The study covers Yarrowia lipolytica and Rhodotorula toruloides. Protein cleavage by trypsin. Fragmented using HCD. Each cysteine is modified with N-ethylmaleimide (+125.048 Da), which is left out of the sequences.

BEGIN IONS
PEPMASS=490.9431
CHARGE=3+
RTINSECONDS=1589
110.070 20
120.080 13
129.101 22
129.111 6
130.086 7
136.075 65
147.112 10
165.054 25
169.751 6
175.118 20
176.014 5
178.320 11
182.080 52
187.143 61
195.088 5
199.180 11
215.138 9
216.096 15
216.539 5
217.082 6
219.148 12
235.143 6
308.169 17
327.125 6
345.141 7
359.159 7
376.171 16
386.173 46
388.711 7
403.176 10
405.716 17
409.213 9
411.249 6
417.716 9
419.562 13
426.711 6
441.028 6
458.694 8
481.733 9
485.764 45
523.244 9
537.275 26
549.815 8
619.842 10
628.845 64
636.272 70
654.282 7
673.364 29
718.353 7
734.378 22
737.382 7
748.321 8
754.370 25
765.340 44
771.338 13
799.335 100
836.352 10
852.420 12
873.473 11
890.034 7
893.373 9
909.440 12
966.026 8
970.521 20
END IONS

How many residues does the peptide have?
13 residues.

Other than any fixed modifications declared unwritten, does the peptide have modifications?
No modifications to list.

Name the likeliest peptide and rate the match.
TLGTKPPHIDHVR 99%

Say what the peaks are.
H immonium (110.07), y1 (175.12), a2 (187.14), b2 (215.14), y6²⁺ (388.71), y3 (411.25), y8²⁺ (485.76), y9²⁺ (549.82), y11-H2O²⁺ (619.84), y11²⁺ (628.85), y7 (873.47), y8 (970.52)

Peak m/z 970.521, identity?
Ion y8 is the peak at m/z 970.521: the last 8 residues (PPHIDHVR), charge 1+.

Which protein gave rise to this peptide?
BY PROTMAP: gi|647397055|emb|CDR39823.1| RHTO0S04e10198g1_1 [Rhodosporidium toruloides] (FGENESH: predicted gene_1.416, A0A0K3C7T5, Rhodotorula toruloides), residues 310 to 322 (not unique: other genes encoding it, 3).

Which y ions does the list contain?
y1, y3, y6, y7, y8, y9 and y11.

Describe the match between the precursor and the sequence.
Computed m/z 490.9440, giving -1.9 ppm error.